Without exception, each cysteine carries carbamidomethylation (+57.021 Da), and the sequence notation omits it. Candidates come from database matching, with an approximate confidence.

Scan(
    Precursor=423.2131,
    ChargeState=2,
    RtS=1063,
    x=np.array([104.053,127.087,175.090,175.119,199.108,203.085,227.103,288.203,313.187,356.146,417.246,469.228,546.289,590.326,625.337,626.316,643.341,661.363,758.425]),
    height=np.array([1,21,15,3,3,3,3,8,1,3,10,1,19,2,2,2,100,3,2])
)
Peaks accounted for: y1 +R (175.119) | y2 +I (288.203) | y3 +E (417.246) | y4 +E (546.289) | y5 +P (643.341) | b2 +AM (203.085) | y5-H2O (625.337) | y5-NH3 (626.316) | a2 (175.090) | int PE-CO (199.108) | int PE (227.103) | int PEE (356.146) | int PEEI (469.228) | imm. M (104.053)
Possible peptides:
1. AMPEEIR (almost certain, 99%)
Theoretical neutral mass: 844.4113 Da
Error: +0.4 ppm
Share of listed intensity explained: 85%
Precursor neutral mass: 844.412 Da

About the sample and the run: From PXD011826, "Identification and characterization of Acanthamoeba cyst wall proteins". The sample was obtained from Acanthamoeba castellanii str. Neff. Proteomic identification of cyst wall proteins of Acanthamoeba castellanii from purified mature cyst walls. Biological replicates were digested in solution or in gel with trypsin or chymotrypsin and analysed by LC-MS/MS to identify lectin families. Cysts bead-beaten, cyst walls purified on Percoll gradient and membrane filtration, reduced, alkylated, trypsin or chymotrypsin digestion; C18 nanoUPLC, 2-40% ACN gradient 40 or 90 min, Q Exactive or Q Exactive HF, data-dependent. Peptides were produced with trypsin as the protease.